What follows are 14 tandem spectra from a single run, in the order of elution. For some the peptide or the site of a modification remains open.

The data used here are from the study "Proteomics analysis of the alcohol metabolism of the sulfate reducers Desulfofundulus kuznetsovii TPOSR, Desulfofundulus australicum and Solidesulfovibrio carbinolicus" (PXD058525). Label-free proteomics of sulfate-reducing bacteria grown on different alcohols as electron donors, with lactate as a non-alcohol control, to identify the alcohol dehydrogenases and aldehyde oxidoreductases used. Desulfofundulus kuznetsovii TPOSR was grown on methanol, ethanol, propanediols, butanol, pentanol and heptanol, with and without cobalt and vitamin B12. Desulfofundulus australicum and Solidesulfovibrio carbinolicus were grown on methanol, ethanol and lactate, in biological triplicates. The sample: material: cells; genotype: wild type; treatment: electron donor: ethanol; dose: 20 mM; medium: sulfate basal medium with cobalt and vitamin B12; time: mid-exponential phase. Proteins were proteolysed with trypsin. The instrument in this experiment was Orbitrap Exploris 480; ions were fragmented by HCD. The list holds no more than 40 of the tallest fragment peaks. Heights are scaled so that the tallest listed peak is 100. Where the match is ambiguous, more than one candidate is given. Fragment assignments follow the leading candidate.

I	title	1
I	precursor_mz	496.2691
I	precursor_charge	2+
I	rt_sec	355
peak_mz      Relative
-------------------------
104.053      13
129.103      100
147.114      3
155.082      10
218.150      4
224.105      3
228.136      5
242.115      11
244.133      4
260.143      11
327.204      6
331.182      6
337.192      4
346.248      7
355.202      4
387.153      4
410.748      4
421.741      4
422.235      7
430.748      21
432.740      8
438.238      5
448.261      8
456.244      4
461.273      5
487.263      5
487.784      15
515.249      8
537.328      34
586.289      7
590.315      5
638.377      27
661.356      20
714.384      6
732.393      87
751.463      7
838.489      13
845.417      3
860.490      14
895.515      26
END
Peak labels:
m/z 147.11: y(1)
m/z 218.15: y(2)
m/z 346.25: y(3)
m/z 461.27: y(4)
m/z 590.32: y(5)
m/z 661.36: y(6)
m/z 732.39: y(7)
m/z 860.49: y(8)
m/z 430.75: y(8)^2
m/z 260.14: b(2)
m/z 331.18: b(3)
m/z 845.42: b(8)
m/z 129.10: y(1)-H2O
m/z 714.38: y(7)-H2O
m/z 421.74: y(8)-H2O^2
m/z 422.24: y(8)-NH3^2
m/z 487.26: p-H2O^2
m/z 244.13: int. DK
m/z 387.15: int. AAED
m/z 104.05: immonium M
Hits:
- MKAAEDKAK (prob. 99%)
Modified residues: none
Mass error: +6.9 ppm
Bonds covered: 8 of 8
Neutral mass: 990.524 Da

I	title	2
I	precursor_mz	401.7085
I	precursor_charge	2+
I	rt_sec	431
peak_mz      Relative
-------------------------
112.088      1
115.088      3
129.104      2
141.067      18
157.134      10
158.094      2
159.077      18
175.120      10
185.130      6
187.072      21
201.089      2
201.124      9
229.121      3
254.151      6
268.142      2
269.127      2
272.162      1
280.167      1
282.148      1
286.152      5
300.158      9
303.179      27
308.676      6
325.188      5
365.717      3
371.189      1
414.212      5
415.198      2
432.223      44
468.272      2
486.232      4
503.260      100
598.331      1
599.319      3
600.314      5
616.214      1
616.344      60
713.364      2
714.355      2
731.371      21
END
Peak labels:
m/z 175.12: y(1)
m/z 303.18: y(2)
m/z 432.22: y(3)
m/z 503.26: y(4)
m/z 616.34: y(5)
m/z 308.68: y(5)^2
m/z 731.37: y(6)
m/z 187.07: b(2)
m/z 300.16: b(3)
m/z 158.09: y(1)-NH3
m/z 286.15: y(2)-NH3
m/z 414.21: y(3)-H2O
m/z 415.20: y(3)-NH3
m/z 486.23: y(4)-NH3
m/z 598.33: y(5)-H2O
m/z 599.32: y(5)-NH3
m/z 713.36: y(6)-H2O
m/z 282.15: b(3)-H2O
m/z 159.08: a(2)
m/z 272.16: a(3)
m/z 157.13: int. LA-CO
m/z 185.13: int. LA
m/z 201.09: int. AE
m/z 201.12: int. DL-CO
m/z 229.12: int. DL
m/z 112.09: immonium R-NH3
Hits:
- ADLAEQR (prob. 99%)
Modified residues: none
Mass error: +5.4 ppm
Bonds covered: 6 of 6
Neutral mass: 801.402 Da

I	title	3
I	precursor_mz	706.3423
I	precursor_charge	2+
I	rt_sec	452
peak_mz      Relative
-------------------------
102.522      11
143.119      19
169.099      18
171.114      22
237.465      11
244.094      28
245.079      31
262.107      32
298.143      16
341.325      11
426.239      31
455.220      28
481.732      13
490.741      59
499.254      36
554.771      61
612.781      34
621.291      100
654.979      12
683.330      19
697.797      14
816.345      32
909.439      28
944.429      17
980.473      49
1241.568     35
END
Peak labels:
m/z 262.11: y(2)
m/z 816.35: y(8)
m/z 944.43: y(9)
m/z 1241.57: y(12)
m/z 621.29: y(12)^2
m/z 171.11: b(2)
m/z 244.09: y(2)-H2O
m/z 245.08: y(2)-NH3
m/z 612.78: y(12)-NH3^2
m/z 143.12: a(2)
m/z 169.10: int. AP
m/z 298.14: int. PAE
m/z 426.24: int. PAEK
Hits:
- VAPAEKPAGEEAQD (prob. 90%)
Modified residues: none
Mass error: +5.2 ppm
Bonds covered: 4 of 13
Neutral mass: 1410.670 Da

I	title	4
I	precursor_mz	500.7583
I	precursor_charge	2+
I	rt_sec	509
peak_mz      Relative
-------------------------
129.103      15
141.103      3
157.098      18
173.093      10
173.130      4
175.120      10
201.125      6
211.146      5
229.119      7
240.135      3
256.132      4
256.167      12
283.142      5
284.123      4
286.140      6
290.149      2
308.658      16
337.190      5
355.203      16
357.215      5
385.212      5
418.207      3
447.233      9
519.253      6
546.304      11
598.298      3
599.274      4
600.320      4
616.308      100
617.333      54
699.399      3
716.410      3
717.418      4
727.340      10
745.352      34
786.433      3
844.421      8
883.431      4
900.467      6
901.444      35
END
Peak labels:
m/z 175.12: y(1)
m/z 290.15: y(2)
m/z 418.21: y(3)
m/z 519.25: y(4)
m/z 616.31: y(5)
m/z 308.66: y(5)^2
m/z 745.35: y(6)
m/z 844.42: y(7)
m/z 901.44: y(8)
m/z 157.10: b(2)
m/z 256.17: b(3)
m/z 385.21: b(4)
m/z 598.30: y(5)-H2O
m/z 727.34: y(6)-H2O
m/z 883.43: y(8)-H2O
m/z 129.10: a(2)
m/z 357.22: a(4)
m/z 201.13: int. VE-CO
m/z 229.12: int. VE
m/z 286.14: int. GVE
Hits:
- VGVEPTQDR (prob. 99%)
Modified residues: none
Mass error: +3.5 ppm
Bonds covered: 8 of 8
Neutral mass: 999.502 Da

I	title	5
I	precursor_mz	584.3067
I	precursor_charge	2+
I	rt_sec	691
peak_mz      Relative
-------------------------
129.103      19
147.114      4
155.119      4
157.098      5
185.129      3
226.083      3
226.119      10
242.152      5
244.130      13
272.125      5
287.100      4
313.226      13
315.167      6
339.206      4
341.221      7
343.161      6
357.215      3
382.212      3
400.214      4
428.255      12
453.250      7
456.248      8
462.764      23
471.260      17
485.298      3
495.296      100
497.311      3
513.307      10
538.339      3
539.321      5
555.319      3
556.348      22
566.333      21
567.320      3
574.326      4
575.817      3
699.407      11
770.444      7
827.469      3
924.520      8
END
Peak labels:
m/z 147.11: y(1)
m/z 699.41: y(7)
m/z 827.47: y(8)
m/z 924.52: y(9)
m/z 462.76: y(9)^2
m/z 129.10: y(1)-H2O
m/z 357.22: y(3)-H2O
m/z 226.08: b(2)-H2O
Hits:
- ENPQGGPLVEK (prob. 90%)
Modified residues: none
Mass error: +4.9 ppm
Bonds covered: 4 of 10
Neutral mass: 1166.599 Da

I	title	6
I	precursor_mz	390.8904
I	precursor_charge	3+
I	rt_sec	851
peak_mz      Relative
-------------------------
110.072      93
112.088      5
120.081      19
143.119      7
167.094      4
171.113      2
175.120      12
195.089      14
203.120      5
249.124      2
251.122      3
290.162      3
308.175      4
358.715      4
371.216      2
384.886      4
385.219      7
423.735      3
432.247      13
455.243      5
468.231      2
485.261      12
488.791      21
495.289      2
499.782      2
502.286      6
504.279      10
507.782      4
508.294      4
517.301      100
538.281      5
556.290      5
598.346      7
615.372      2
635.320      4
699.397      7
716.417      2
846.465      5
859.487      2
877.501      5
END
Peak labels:
m/z 175.12: y(1)
m/z 502.29: y(4)
m/z 615.37: y(5)
m/z 716.42: y(6)
m/z 358.72: y(6)^2
m/z 432.25: y(7)^2
m/z 488.79: y(8)^2
m/z 517.30: y(9)^2
m/z 195.09: b(2)
m/z 308.18: b(3)
m/z 455.24: b(4)
m/z 556.29: b(5)
m/z 371.22: y(3)-NH3
m/z 485.26: y(4)-NH3
m/z 598.35: y(5)-NH3
m/z 699.40: y(6)-NH3
m/z 846.47: y(7)-NH3
m/z 423.74: y(7)-NH3^2
m/z 508.29: y(9)-H2O^2
m/z 290.16: b(3)-H2O
m/z 538.28: b(5)-H2O
m/z 167.09: a(2)
m/z 384.89: p-H2O^3
m/z 143.12: int. GL-CO
m/z 171.11: int. GL
m/z 249.12: int. FT
m/z 110.07: immonium H
m/z 112.09: immonium R-NH3
m/z 120.08: immonium F
Hits:
- HGLFTLNGRR (prob. 99%)
Modified residues: none
Mass error: +6.5 ppm
Bonds covered: 7 of 9
Neutral mass: 1169.649 Da

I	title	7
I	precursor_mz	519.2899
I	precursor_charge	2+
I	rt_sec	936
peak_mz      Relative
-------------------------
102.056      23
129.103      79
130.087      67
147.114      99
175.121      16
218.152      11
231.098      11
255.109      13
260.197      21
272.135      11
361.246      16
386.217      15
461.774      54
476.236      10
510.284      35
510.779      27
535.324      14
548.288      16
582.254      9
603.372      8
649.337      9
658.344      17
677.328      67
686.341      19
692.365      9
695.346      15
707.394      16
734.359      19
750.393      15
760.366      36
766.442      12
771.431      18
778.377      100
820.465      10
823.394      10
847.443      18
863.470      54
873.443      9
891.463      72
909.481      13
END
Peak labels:
m/z 147.11: y(1)
m/z 260.20: y(2)
m/z 361.25: y(3)
m/z 603.37: y(5)
m/z 766.44: y(6)
m/z 461.77: y(7)^2
m/z 272.14: b(2)
m/z 548.29: b(4)
m/z 677.33: b(5)
m/z 778.38: b(6)
m/z 891.46: b(7)
m/z 129.10: y(1)-H2O
m/z 130.09: y(1)-NH3
m/z 255.11: b(2)-NH3
m/z 760.37: b(6)-H2O
m/z 873.44: b(7)-H2O
m/z 649.34: a(5)
m/z 863.47: a(7)
m/z 510.28: p-H2O^2
m/z 510.78: p-NH3^2
m/z 231.10: int. ET
m/z 102.06: immonium E
Hits:
- DRYLETLK (prob. 99%)
Modified residues: none
Mass error: +9.6 ppm
Bonds covered: 7 of 7
Neutral mass: 1036.565 Da

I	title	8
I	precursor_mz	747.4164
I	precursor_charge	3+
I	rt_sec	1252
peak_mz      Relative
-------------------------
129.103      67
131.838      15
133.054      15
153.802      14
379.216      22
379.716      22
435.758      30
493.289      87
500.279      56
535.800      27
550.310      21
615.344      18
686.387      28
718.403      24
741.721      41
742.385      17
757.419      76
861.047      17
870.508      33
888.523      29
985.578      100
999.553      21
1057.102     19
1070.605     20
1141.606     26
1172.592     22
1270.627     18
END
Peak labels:
m/z 718.40: y(6)
m/z 888.52: y(8)
m/z 985.58: y(9)
m/z 493.29: y(9)^2
m/z 550.31: y(10)^2
m/z 615.34: b(6)
m/z 686.39: b(7)
m/z 757.42: b(8)
m/z 379.22: b(8)^2
m/z 870.51: b(9)
m/z 435.76: b(9)^2
m/z 999.55: b(10)
m/z 500.28: b(10)^2
m/z 1070.61: b(11)
m/z 535.80: b(11)^2
m/z 129.10: y(1)-H2O
Hits:
- KQGTTVAAIEAANPGLTDKNLK (prob. 90%)
Modified residues: none
Mass error: +4.5 ppm
Bonds covered: 10 of 21
Neutral mass: 2239.227 Da

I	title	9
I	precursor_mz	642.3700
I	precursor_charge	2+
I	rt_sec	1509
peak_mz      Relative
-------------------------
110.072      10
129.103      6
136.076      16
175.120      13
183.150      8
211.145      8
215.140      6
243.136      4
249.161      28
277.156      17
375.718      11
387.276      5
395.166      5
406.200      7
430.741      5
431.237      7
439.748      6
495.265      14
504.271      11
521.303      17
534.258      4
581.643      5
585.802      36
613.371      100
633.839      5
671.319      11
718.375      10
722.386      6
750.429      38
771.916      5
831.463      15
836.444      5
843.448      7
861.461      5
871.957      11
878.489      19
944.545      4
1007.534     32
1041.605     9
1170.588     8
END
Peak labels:
m/z 718.38: y(8)
m/z 831.46: y(9)
m/z 944.55: y(10)
m/z 1041.61: y(11)
m/z 521.30: y(11)^2
m/z 243.14: b(2)
m/z 129.10: y(1)-H2O
m/z 215.14: a(2)
Hits:
- LEPLLTEAGAAAK (prob. 90%)
Modified residues: none
Mass error: +9.5 ppm
Bonds covered: 4 of 12
Neutral mass: 1282.725 Da

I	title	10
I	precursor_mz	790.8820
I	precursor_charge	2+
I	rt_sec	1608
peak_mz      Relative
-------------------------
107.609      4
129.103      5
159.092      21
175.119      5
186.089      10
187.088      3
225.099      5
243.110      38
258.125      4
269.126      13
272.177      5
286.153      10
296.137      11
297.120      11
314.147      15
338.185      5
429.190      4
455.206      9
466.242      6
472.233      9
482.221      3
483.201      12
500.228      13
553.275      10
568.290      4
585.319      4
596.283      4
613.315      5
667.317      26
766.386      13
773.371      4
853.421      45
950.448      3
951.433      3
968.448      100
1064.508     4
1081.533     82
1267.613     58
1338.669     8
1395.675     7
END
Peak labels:
m/z 175.12: y(1)
m/z 338.19: y(2)
m/z 466.24: y(4)
m/z 553.28: y(5)
m/z 667.32: y(6)
m/z 766.39: y(7)
m/z 853.42: y(8)
m/z 968.45: y(9)
m/z 1081.53: y(10)
m/z 1267.61: y(11)
m/z 1395.68: y(13)
m/z 186.09: b(2)
m/z 243.11: b(3)
m/z 314.15: b(4)
m/z 500.23: b(5)
m/z 613.32: b(6)
m/z 950.45: y(9)-H2O
m/z 1064.51: y(10)-NH3
m/z 225.10: b(3)-H2O
m/z 296.14: b(4)-H2O
m/z 297.12: b(4)-NH3
m/z 482.22: b(5)-H2O
m/z 483.20: b(5)-NH3
m/z 596.28: b(6)-NH3
m/z 286.15: a(4)
m/z 472.23: a(5)
m/z 585.32: a(6)
m/z 258.13: int. AW
m/z 429.19: int. NGAW
m/z 159.09: immonium W
Hits:
- ANGAWLDSVNSGAYR (prob. 98%)
Modified residues: none
Mass error: +7.3 ppm
Bonds covered: 12 of 14
Neutral mass: 1579.749 Da

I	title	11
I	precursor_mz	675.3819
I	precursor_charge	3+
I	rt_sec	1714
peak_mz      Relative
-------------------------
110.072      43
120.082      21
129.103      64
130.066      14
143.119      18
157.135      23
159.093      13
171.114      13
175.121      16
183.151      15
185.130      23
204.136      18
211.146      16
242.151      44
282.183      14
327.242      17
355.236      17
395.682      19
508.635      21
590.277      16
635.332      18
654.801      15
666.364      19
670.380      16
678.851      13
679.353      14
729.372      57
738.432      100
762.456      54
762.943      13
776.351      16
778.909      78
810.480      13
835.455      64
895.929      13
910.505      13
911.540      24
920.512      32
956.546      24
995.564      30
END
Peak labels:
m/z 175.12: y(1)
m/z 635.33: y(11)^2
m/z 678.85: y(12)^2
m/z 729.37: y(13)^2
m/z 778.91: y(14)^2
m/z 835.46: y(15)^2
m/z 920.51: y(17)^2
m/z 185.13: b(2)
m/z 242.15: b(3)
m/z 355.24: b(4)
m/z 157.14: a(2)
m/z 327.24: a(4)
m/z 679.35: y(12)^2 iso1
Hits:
- ALGLIVTSPQDVAVDDVRR (prob. 90%)
Modified residues: none
Mass error: +8.7 ppm
Bonds covered: 8 of 18
Neutral mass: 2023.124 Da

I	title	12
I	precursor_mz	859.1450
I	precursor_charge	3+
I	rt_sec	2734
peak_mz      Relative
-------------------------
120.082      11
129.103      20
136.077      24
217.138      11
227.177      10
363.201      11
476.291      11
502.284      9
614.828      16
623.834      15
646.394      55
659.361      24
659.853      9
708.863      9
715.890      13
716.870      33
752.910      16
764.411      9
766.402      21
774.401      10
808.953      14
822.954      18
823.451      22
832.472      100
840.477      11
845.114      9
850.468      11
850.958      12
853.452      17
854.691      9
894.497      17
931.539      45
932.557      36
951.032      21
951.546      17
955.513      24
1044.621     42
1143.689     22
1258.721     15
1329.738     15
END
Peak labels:
m/z 363.20: y(3)
m/z 476.29: y(4)
m/z 646.39: y(6)
m/z 832.47: y(7)
m/z 931.54: y(8)
m/z 1044.62: y(9)
m/z 1143.69: y(10)
m/z 1258.72: y(11)
m/z 1329.74: y(12)
m/z 502.28: b(4)
m/z 840.48: b(7)
m/z 955.51: b(8)
m/z 623.83: b(10)^2
m/z 659.36: b(11)^2
m/z 716.87: b(12)^2
m/z 766.40: b(13)^2
m/z 822.95: b(14)^2
m/z 823.45: b(7)-NH3
m/z 614.83: b(10)-H2O^2
m/z 217.14: a(2)
m/z 853.45: p-NH3^3
m/z 227.18: int. LL
m/z 136.08: immonium Y
Hits:
- MLTRPQLDKYADVLVWGLLTSR (prob. 99%)
Modified residues: none
Mass error: +5.4 ppm
Bonds covered: 12 of 21
Neutral mass: 2574.413 Da

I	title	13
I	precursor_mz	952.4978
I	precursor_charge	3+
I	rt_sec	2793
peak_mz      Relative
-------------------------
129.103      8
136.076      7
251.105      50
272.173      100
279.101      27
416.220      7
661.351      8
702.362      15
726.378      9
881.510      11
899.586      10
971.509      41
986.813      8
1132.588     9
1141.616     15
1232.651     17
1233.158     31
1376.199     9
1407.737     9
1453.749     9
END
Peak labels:
m/z 272.17: y(2)
m/z 702.36: y(6)
m/z 971.51: y(9)
m/z 1141.62: y(11)
m/z 1232.65: y(24)^2
m/z 279.10: b(2)
m/z 251.11: a(2)
m/z 136.08: immonium Y
m/z 1233.16: y(24)^2 iso1
Hits:
- DYLGGSGLAALLYEKYGLPTAPAFDPR (prob. 60%)
- another sequence or form (prob. 40%)
Neutral mass: 2854.472 Da

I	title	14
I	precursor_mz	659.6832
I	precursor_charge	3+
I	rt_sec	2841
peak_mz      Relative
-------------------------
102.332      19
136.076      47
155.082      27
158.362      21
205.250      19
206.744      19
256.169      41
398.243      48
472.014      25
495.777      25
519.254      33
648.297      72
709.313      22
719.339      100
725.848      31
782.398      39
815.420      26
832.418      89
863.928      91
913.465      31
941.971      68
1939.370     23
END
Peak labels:
m/z 519.25: y(4)
m/z 648.30: y(5)
m/z 719.34: y(6)
m/z 832.42: y(7)
m/z 256.17: b(3)
m/z 398.24: b(5)
m/z 913.47: y(8)-H2O
m/z 136.08: immonium Y
Hits:
- AALAALVDYASVLAEDQTR (prob. 90%)
Modified residues: none
Mass error: +3.2 ppm
Bonds covered: 6 of 18
Neutral mass: 1976.028 Da